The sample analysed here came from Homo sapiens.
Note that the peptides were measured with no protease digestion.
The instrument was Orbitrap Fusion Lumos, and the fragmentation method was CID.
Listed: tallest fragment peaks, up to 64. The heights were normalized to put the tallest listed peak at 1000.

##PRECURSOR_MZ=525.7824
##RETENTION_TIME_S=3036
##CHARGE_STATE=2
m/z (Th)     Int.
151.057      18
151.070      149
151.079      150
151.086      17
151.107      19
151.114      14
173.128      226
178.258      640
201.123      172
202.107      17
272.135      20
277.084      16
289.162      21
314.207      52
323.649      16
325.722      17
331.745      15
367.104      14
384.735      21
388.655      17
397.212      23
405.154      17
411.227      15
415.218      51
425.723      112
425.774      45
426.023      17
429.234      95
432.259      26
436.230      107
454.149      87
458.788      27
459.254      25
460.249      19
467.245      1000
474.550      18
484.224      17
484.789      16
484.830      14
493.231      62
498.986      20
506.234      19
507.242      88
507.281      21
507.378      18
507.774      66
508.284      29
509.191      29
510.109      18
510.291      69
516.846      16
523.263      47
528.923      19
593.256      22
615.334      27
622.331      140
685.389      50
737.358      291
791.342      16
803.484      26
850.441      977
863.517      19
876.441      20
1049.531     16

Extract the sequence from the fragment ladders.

For precursor m/z 525.7824 and charge 2+: neutral mass 1049.550 Da.

The y series goes from the C-terminus, and its starting value is water plus a proton (19.018):
y2 289.162: +270.144 = a mass that would fit N + R
y3 436.230: +147.068 = F
y4 523.263: +87.033 = S
y5 622.331: +99.068 = V
y6 737.358: +115.027 = D
y7 850.441: +113.083 = L/I
End of the y ladder to MH+: 200.12 = a mass that would fit L/I + S, or T + V

We read the b series from the N-terminus, starting from a proton (1.007):
b2 201.123: +200.116 = a mass that would fit L/I + S, or T + V
b3 314.207: +113.084 = L/I
b4 429.234: +115.027 = D
b6 615.334: +186.100 = a mass that would fit S + V
b8 876.441: +261.107 = a mass that would fit F + N
From the end of the b ladder to the whole peptide (MH+, less water): 156.11 = R

Given the precursor mass, the b ion at 876.441 and the y ion at 289.162 break bonds that are 114.04 apart: N

Sequence with mass gaps: (200.116 Da)LDVSFNR. Each L may be isoleucine.

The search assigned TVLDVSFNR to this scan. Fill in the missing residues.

200.116 = TV (calculated 200.116)
The whole peptide comes to 1049.551 Da, against 1049.550 measured.

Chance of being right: 99%
Marked peaks: 850.441 = y7; 737.358 = y6; 173.128 = a2; 201.123 = b2; 622.331 = y5; 425.723 = y7(2+); 436.230 = y3; 429.234 = b4; 510.291 = b5-H2O; 314.207 = b3; 415.218 = internal-LDVS; 523.263 = y4; 615.334 = b6; 289.162 = y2; 272.135 = y2-NH3; 876.441 = b8; 506.234 = y4-NH3; 411.227 = b4-H2O